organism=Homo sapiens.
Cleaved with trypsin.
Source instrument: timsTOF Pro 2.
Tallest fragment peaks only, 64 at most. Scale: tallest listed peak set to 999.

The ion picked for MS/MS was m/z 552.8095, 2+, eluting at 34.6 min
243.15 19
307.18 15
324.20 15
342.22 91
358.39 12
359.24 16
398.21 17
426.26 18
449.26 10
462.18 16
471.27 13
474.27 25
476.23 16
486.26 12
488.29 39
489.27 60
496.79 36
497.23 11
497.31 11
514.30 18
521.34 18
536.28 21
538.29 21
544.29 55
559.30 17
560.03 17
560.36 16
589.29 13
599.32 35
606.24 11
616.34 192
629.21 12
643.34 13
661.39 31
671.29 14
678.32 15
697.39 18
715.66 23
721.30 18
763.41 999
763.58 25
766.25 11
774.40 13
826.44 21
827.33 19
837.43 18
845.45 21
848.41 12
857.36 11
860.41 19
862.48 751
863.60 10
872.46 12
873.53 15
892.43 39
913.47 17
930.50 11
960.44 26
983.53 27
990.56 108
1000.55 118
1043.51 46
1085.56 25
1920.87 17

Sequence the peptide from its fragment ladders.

Neutral precursor mass: 1103.604 Da, from m/z 552.8095 at charge 2+.

y ladder from the C-terminus, baseline water + proton = 19.018:
y? 359.24: +340.22 = an unresolved gap
y? 488.29: +129.05 = E
y? 616.34: +128.05 = Q
y? 763.41: +147.07 = F
y? 862.48: +99.07 = V
y? 990.56: +128.08 = K
Mass difference, last y ion to MH+: 114.05 = N

The b ladder begins at 1.007 (a proton) and is read from the N-terminus:
b2 243.15: +242.14 = maybe E + L/I, or K + N; order not shown
b3 342.22: +99.07 = V
b4 489.27: +147.05 = F
b? 930.50: +441.23 = an unresolved gap
From the last b ion to the whole peptide (MH+ - H2O): 156.10 = R

b 930.50 plus y 359.24 differs from the neutral mass plus two protons by 184.12 = maybe A + L/I; order not shown

Putting the steps together: NKVFQE(184.12 Da)R. This is not a full sequence.

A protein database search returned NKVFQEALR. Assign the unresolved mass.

The gap of 184.12 is AL, calculated 184.121.
Whole peptide: calculated 1103.609 Da, measured 1103.604.

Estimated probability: 99%
Annotation:
mz,ion
243.15,b2
324.20,b3-H2O
342.22,b3
359.24,y3
471.27,b4-H2O
488.29,y4
489.27,b4
544.29,precursor-NH3++
599.32,b5-H2O
616.34,y5
763.41,y6
845.45,y7-NH3
862.48,y7
913.47,b8-NH3
930.50,b8
990.56,y8